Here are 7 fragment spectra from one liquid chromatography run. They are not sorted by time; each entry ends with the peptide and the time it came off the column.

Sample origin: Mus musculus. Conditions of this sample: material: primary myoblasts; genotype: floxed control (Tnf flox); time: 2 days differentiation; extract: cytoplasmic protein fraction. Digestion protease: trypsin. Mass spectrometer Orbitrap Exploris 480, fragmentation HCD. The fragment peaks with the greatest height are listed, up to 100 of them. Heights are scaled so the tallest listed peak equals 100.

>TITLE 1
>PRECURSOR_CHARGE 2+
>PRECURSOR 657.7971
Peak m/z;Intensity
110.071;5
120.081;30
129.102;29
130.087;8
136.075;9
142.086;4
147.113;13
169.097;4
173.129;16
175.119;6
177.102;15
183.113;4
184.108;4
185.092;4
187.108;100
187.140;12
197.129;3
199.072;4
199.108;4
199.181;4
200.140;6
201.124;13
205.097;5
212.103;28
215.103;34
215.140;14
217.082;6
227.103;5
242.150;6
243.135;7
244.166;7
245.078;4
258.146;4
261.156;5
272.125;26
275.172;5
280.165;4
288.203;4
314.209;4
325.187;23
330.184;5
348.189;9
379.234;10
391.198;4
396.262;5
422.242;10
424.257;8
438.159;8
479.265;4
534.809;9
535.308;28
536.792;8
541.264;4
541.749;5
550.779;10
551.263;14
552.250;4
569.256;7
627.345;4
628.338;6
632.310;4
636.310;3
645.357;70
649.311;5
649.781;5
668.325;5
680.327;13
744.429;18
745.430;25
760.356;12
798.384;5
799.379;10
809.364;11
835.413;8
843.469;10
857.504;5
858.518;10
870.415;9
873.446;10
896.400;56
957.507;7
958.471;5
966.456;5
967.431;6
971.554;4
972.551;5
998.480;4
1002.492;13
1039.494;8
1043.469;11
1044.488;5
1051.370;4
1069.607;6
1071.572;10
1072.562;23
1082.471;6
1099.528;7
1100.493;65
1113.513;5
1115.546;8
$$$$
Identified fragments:
ion	m/z
y1	147.113
y2	275.172
y3	422.242
y5	680.327
y6	809.364
y7	896.400
y8	1043.469
y9	1100.493
b2	215.103
b3	272.125
y1-18	129.102
y1-17	130.087
y2-17	258.146
y9-18	1082.471
y9-18^2	541.749
a2	187.108
int VGFS	391.198
imm. F	120.081
Match: DVGFSEEEFQK (almost certain, 99%)
Another precursor seems to contribute: EDPNLVPSISNK [z=2] - b2 245.078, y2 261.156, y3 348.189, b5 569.256, y6 645.357, b6 668.325, y7 744.429, y9 971.554
tR = 40.4 min

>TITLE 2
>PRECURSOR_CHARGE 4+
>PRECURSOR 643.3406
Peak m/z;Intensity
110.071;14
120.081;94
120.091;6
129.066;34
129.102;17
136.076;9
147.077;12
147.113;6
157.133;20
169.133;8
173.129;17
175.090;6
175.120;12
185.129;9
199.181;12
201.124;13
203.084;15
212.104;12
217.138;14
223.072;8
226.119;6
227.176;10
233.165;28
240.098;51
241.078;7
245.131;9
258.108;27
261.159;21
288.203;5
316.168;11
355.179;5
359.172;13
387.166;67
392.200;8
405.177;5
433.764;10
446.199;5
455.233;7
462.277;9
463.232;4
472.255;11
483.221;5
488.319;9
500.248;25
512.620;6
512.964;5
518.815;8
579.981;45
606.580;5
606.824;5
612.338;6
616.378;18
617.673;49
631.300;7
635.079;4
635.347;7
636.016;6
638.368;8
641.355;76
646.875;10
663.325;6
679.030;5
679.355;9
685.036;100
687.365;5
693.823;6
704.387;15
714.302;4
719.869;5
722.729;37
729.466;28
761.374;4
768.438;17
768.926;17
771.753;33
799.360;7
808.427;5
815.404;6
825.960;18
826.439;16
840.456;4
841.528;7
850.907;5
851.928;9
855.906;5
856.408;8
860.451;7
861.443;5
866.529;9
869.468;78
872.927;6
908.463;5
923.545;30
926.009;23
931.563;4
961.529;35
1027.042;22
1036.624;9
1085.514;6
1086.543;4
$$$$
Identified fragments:
ion	m/z
y1	175.120
y2	288.203
y4	488.319
y5	616.378
y6	729.466
y7	866.529
y7^2	433.764
y8	923.545
y8^2	462.277
y9	1036.624
y9^2	518.815
y11^2	646.875
y12^2	704.387
y13^2	768.438
y14^2	825.960
y15^2	869.468
y15^3	579.981
y16^2	926.009
y16^3	617.673
y17^2	961.529
y17^3	641.355
y18^2	1027.042
y18^3	685.036
y19^3	722.729
y20^3	771.753
b2	258.108
b3	405.177
y11-17^2	638.368
y15-18^2	860.451
b2-18	240.098
b2-17	241.078
b3-18	387.166
b4-18	500.248
b5-18	631.300
b7-18	815.404
int AI-28	157.133
int IS-28	173.129
int MA-28	175.090
int AI	185.129
int LL-28	199.181
int IS	201.124
int MA	203.084
int LM-28	217.138
int LL	227.176
int FL-28	233.165
int LM	245.131
int FL	261.159
int LMA	316.168
int FLM	392.200
imm. H	110.071
imm. F	120.081
Match: EQFLMAISDKDQQLGHLQSLLR (almost certain, 99%)
tR = 78.8 min

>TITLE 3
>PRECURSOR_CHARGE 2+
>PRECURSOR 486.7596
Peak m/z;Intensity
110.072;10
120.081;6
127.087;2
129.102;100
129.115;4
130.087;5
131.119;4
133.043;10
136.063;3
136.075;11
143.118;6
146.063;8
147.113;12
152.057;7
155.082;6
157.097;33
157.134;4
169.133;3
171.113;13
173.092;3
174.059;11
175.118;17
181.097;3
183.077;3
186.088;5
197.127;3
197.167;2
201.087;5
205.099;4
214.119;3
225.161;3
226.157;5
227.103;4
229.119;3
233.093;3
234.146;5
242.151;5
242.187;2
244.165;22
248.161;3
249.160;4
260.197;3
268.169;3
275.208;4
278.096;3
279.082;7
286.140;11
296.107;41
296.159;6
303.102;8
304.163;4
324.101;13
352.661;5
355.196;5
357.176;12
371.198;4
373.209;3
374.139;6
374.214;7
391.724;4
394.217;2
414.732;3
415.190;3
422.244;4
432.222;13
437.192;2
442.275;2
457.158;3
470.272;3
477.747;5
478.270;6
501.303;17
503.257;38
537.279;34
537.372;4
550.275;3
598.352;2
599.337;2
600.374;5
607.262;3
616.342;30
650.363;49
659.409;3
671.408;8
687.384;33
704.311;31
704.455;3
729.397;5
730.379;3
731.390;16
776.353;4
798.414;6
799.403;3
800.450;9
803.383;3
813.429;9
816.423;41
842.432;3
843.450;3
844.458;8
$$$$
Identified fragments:
ion	m/z
y1	175.118
y2	304.163
y3	432.222
y4	503.257
y5	616.342
y6	687.384
y7	816.423
b2	157.097
b3	286.140
b4	357.176
b8	798.414
y3-17	415.190
y7-17	799.403
a2	129.102
parent-18^2	477.747
imm. R	129.115
Match: GVEALAQER (almost certain, 99%)
Another precursor seems to contribute: C[Carbamidomethyl]YIYQAR [z=2] - b2 324.101, y3 374.214, y4 537.279, y5 650.363, y6 813.429
tR = 19.0 min

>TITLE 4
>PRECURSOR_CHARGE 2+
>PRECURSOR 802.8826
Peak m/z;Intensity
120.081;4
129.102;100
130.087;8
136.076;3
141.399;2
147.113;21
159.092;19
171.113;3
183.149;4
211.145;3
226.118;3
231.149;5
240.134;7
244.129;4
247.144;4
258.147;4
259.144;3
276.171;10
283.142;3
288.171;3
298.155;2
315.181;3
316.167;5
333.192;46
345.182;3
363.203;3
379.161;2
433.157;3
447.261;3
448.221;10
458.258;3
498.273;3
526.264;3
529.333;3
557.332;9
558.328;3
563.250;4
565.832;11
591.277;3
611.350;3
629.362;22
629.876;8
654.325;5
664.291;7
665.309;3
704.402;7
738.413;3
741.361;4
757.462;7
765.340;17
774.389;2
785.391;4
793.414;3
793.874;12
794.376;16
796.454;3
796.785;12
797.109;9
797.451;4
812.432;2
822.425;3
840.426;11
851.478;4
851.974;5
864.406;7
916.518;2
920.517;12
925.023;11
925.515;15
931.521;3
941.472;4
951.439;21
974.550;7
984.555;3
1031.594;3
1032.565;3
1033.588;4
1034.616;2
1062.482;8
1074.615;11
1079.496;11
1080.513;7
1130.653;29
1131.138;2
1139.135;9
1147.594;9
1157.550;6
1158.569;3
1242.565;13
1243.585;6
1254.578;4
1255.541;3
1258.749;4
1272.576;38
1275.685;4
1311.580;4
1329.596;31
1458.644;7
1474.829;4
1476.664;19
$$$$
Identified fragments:
ion	m/z
y1	147.113
y2	333.192
y3	448.221
y4	563.250
y5	664.291
y6	765.340
y7	864.406
y8	951.439
y9	1079.496
y10	1242.565
y11	1329.596
y11^2	665.309
y12	1476.664
b2	276.171
b3	363.203
b4	526.264
b5	654.325
b6	741.361
b7	840.426
b8	941.472
b10	1157.550
b11	1272.576
b12	1458.644
y1-18	129.102
y1-17	130.087
y2-18	315.181
y2-17	316.167
y9-17	1062.482
y11-18	1311.580
b2-17	259.144
b7-18	822.425
b11-18	1254.578
b11-17	1255.541
a4	498.273
a7	812.432
parent-18^2	793.874
parent-17^2	794.376
int SYQ	379.161
int TTDD	433.157
imm. F	120.081
imm. Y	136.076
imm. W	159.092
Match: KFSYQSVTTDDWK (almost certain, 99%)
tR = 38.7 min

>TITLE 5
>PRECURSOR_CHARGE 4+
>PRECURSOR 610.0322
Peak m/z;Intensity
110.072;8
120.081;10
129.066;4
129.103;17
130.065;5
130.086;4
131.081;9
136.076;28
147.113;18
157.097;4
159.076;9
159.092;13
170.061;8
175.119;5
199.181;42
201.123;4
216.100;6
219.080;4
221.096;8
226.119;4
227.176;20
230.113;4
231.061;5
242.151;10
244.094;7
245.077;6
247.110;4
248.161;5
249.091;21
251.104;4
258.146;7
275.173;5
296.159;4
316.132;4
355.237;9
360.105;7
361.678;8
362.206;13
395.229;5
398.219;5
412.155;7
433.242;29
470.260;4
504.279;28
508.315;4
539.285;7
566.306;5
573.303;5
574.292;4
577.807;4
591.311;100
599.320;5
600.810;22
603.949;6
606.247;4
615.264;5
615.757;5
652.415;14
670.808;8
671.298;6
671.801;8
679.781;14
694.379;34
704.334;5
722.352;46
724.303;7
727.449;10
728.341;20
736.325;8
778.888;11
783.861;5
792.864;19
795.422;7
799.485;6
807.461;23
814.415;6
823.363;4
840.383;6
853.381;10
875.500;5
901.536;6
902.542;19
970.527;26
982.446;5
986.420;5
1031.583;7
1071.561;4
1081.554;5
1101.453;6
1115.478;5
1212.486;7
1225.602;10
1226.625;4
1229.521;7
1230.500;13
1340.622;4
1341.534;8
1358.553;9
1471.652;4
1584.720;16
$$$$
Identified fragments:
ion	m/z
y1	147.113
y2	275.173
y3	362.206
y4	433.242
y5	504.279
y6	591.311
y6^2	296.159
y7	722.352
y7^2	361.678
y8	853.381
y9	982.446
y11	1212.486
b2	227.176
b3	355.237
b4	470.260
b12^2	728.341
b13	1584.720
b13^2	792.864
y1-18	129.103
y1-17	130.086
y2-17	258.146
y6-18	573.303
y6-17	574.292
y7-18	704.334
b13-18^2	783.861
a2	199.181
int SA-28	131.081
int SA	159.076
int SQ	216.100
int MS	219.080
int SAA	230.113
int DD	231.061
int LQ	242.151
int QD	244.094
int DE	245.077
int DDE	360.105
imm. H	110.072
imm. Y	136.076
Match: ILQDYVEHQVDDEMMSAASQK (almost certain, 99%)
Another precursor seems to contribute: M[Oxidation]TYIGEIFTK [z=2] - y2 248.161, b2 249.091, y3 395.229, b3 412.155, y4 508.315, y6 694.379, y7 807.461, y8 970.527
tR = 61.1 min

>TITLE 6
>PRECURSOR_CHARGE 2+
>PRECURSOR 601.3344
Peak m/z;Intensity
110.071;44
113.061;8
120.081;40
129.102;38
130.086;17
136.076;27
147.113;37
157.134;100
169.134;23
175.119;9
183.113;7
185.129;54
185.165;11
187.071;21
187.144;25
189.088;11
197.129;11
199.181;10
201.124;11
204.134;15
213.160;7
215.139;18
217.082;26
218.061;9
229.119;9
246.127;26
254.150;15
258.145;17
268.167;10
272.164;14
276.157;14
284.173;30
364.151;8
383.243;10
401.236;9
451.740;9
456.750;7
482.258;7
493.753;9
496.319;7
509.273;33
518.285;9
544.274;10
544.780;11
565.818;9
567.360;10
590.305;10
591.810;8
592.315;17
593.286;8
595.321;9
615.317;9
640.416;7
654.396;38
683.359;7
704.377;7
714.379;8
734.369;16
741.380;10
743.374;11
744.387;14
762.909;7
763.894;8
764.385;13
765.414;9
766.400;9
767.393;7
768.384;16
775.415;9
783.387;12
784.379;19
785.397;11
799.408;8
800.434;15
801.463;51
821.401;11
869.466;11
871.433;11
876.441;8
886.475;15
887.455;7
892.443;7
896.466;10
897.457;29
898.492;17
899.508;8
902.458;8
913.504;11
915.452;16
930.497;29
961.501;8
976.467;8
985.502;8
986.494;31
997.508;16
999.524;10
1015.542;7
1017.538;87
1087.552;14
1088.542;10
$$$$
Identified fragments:
ion	m/z
y1	147.113
y2	284.173
y3	383.243
y4	496.319
y5	567.360
y6	654.396
y7	801.463
y7^2	401.236
y8	930.497
y9	1017.538
y9^2	509.273
y10^2	565.818
b2	185.129
b3	272.164
y1-18	129.102
y1-17	130.086
y8-18^2	456.750
y9-18	999.524
b3-18	254.150
a2	157.134
int SEF	364.151
imm. H	110.071
imm. F	120.081
Match: ALSEFSALVHK (almost certain, 99%)
tR = 46.8 min

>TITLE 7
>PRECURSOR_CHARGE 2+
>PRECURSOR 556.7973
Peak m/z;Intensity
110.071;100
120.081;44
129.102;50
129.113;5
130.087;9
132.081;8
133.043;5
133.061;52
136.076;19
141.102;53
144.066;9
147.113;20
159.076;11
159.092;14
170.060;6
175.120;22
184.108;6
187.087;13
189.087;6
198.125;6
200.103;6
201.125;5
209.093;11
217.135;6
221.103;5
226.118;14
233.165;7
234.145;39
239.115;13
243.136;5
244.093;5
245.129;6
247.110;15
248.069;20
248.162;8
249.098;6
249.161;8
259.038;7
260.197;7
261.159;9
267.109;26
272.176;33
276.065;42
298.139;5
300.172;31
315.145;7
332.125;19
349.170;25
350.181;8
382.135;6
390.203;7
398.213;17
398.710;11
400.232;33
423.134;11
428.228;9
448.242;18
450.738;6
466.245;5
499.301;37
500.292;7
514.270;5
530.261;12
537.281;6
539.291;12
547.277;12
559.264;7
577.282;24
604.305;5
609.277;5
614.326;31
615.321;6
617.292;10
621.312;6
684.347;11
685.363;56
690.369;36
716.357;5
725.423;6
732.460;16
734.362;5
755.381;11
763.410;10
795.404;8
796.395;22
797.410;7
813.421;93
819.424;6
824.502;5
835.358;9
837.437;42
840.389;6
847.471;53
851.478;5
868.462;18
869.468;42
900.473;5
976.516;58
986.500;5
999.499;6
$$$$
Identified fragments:
ion	m/z
y1	175.120
y4	400.232
y5	499.301
y6	614.326
y7	685.363
y8	813.421
y9	999.499
b2	300.172
b3	428.228
y8-18	795.404
y8-17	796.395
y8-18^2	398.213
a2	272.176
int PAG	226.118
imm. R	129.113
imm. W	159.092
Match: LWQADVPAGR (almost certain, 99%)
Another precursor seems to contribute: QDIAFAYQR [z=2] - b2 244.093, y4 537.281, y5 684.347, y6 755.381, y7 868.462
tR = 36.2 min